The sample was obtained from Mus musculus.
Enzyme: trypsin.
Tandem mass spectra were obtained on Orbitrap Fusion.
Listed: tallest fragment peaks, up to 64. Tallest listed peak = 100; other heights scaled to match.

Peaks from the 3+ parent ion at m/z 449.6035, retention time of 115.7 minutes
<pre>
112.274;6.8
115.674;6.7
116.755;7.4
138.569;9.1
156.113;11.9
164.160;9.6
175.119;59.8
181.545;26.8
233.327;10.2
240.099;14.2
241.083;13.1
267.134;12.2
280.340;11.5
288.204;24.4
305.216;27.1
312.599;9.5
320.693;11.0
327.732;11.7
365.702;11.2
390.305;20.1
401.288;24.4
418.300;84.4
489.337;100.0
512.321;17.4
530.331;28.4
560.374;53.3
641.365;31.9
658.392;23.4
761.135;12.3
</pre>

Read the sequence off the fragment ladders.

Precursor at m/z 449.6035 and 3+, hence neutral mass 1345.789 Da.

y-ion series, C-terminus onward, starting at 19.018 (water plus a proton):
y1 175.119: +156.101 = R
y2 288.204: +113.085 = L/I
y3 401.288: +113.084 = L/I
y4 530.331: +129.043 = E
y5 658.392: +128.061 = Q
Gap between the last y ion and the whole peptide (MH+): 688.40 = a gap, not read here

b ladder, starting at 1.007 for a proton, read from the N-terminus:
b1 418.300: +417.293 = L/I with the terminal +304.21
b2 489.337: +71.037 = A
b3 560.374: +71.037 = A

b 560.374 plus y 658.392 differs from the neutral mass plus two protons by 129.04 = E

The sequence assigned to this spectrum is (+304.21)-LAAEQELIR, and its computed mass is 1345.789 Da. The steps do not tell L from I, so the letters chosen there are not shown by the ladders.

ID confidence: 99%
Matched peaks:
175.119 → y1
288.204 → y2
305.216 → cleaved tag
320.693 → y5-H2O++
390.305 → a1
401.288 → y3
418.300 → b1
489.337 → b2
512.321 → y4-H2O
530.331 → y4
560.374 → b3
641.365 → y5-NH3
658.392 → y5